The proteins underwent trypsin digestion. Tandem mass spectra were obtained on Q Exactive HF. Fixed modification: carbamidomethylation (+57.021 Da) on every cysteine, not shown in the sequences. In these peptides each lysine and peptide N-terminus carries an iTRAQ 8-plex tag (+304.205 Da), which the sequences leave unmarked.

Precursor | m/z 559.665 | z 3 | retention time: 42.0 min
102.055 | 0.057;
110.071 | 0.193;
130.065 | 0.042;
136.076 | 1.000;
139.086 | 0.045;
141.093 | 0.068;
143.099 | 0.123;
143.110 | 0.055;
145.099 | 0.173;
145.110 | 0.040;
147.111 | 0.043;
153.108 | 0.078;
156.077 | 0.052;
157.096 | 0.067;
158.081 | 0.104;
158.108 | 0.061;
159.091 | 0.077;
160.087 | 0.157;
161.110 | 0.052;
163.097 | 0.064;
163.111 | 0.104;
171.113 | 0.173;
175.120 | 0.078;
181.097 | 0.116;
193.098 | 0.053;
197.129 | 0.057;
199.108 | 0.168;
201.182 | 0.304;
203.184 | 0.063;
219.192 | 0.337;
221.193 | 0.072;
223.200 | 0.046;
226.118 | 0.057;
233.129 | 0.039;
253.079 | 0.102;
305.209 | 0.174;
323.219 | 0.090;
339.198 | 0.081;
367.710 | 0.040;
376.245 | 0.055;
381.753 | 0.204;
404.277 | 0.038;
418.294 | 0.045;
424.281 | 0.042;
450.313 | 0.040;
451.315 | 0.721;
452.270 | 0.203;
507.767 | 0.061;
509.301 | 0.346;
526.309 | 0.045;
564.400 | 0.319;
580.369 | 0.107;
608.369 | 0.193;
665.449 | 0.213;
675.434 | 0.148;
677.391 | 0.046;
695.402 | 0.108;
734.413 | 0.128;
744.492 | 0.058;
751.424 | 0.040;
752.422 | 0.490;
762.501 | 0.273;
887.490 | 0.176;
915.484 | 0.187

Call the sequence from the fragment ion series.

Given a precursor m/z of 559.665 and a charge of 3+, the neutral mass equals 1675.973 Da.

y-ion ladder, read starting at the C-terminus, from H2O plus a proton (19.018):
y1 451.315: +432.297 = K(+304.21)
y2 564.400: +113.085 = L/I
y3 665.449: +101.049 = T
y4 762.501: +97.052 = P
Step from the last y ion to MH+: 914.48 = a gap, left open

Series: b; read from: N-terminus; start: a proton (1.007):
b2 509.301: +508.294 = perhaps F + G, after taking off the terminal +304.21 (order unknown)
b3 608.369: +99.068 = V
b4 695.402: +87.033 = S
b5 752.422: +57.020 = G
b6 915.484: +163.062 = Y

What the steps support is [gap 508.294]VSGYPTLK; they leave the rest open. Mass does not tell L from I, so L stands for either.

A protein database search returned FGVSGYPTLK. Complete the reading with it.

- (itraq8)-FG: calculated 508.295, observed 508.294
Calculated mass 1675.976 Da; observed 1675.973 Da.

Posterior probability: 0.99
Assignments: 451.32 -> y1+, 564.40 -> y2+, 665.45 -> y3+, 762.50 -> y4+, 381.75 -> y4++, 509.30 -> b2+, 608.37 -> b3+, 695.40 -> b4+, 752.42 -> b5+, 915.48 -> b6+, 744.49 -> y4-H2O+, 526.31 -> y7-H2O++, 677.39 -> b4-H2O+, 734.41 -> b5-H2O+, 424.28 -> a1+, 580.37 -> a3+, 887.49 -> a6+, 157.10 -> GV internal, 171.11 -> PT-CO internal, 181.10 -> PT-H2O internal, 199.11 -> PT internal, 136.08 -> imm(Y), 305.21 -> cleaved tag